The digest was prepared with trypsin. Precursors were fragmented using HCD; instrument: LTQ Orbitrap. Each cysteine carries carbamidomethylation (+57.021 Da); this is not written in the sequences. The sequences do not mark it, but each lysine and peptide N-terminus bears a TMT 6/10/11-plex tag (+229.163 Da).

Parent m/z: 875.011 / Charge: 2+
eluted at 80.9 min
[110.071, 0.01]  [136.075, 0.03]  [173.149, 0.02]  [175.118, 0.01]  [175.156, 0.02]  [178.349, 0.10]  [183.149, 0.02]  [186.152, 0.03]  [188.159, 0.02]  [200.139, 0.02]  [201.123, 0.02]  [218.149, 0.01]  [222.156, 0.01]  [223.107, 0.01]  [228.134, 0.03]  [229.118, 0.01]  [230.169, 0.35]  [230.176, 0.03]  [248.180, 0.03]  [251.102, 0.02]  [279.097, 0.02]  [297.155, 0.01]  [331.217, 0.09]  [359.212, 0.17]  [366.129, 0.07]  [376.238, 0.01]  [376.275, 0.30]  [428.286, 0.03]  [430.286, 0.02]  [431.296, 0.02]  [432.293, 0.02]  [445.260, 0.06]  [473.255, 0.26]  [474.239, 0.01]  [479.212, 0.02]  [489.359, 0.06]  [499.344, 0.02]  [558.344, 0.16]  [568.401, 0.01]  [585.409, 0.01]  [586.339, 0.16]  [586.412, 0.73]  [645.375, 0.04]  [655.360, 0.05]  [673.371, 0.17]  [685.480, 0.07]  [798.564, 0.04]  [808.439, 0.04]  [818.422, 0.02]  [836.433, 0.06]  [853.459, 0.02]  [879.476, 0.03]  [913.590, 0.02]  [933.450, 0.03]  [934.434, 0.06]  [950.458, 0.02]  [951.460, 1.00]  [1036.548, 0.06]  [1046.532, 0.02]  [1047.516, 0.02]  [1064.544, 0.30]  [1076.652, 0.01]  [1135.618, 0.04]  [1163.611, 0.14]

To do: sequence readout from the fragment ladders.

The precursor sits at m/z 875.011 with charge 2+, so the neutral mass is 1748.007 Da.

y ladder from the C-terminus, baseline water + proton = 19.018:
y1 376.275: +357.257 = K(+229.16)
y2 489.359: +113.084 = L/I
y3 586.412: +97.053 = P
y4 685.480: +99.068 = V
y5 798.564: +113.084 = L/I
y6 913.590: +115.026 = D
y7 1076.652: +163.062 = Y
Delta (MH+ - last y): 672.36 = a gap, not read here

From the N-terminus, the b series, with one proton (1.007) as its origin:
b1 359.212: +358.205 = E with the terminal +229.16
b2 473.255: +114.043 = N
b3 586.339: +113.084 = L/I
b4 673.371: +87.032 = S
b5 836.433: +163.062 = Y
b6 951.460: +115.027 = D
b7 1064.544: +113.084 = L/I
b8 1163.611: +99.067 = V
Last b ion to whole peptide (MH+, less water): 567.39 = a gap, not read here

Spectrum assigned to ENLSYDLVPLK (calc. 1748.013 Da). The masses do not tell L from I, so that choice is not read from the ladders.

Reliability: 0.99
Labelled peaks:
136.075,imm Y
200.139,internal-NL-CO
201.123,internal-LS
223.107,internal-SY-CO
228.134,internal-NL
229.118,internal-DL
230.169,whole tag
251.102,internal-SY
279.097,internal-YD
331.217,a1
359.212,b1
366.129,internal-SYD
376.275,y1
445.260,a2
473.255,b2
479.212,internal-LSYD
489.359,y2
558.344,a3
568.401,y3-H2O
586.339,b3
586.412,y3
645.375,a4
655.360,b4-H2O
673.371,b4
685.480,y4
798.564,y5
808.439,a5
818.422,b5-H2O
836.433,b5
913.590,y6
933.450,b6-H2O
934.434,b6-NH3
951.460,b6
1036.548,a7
1046.532,b7-H2O
1047.516,b7-NH3
1064.544,b7
1076.652,y7
1135.618,a8
1163.611,b8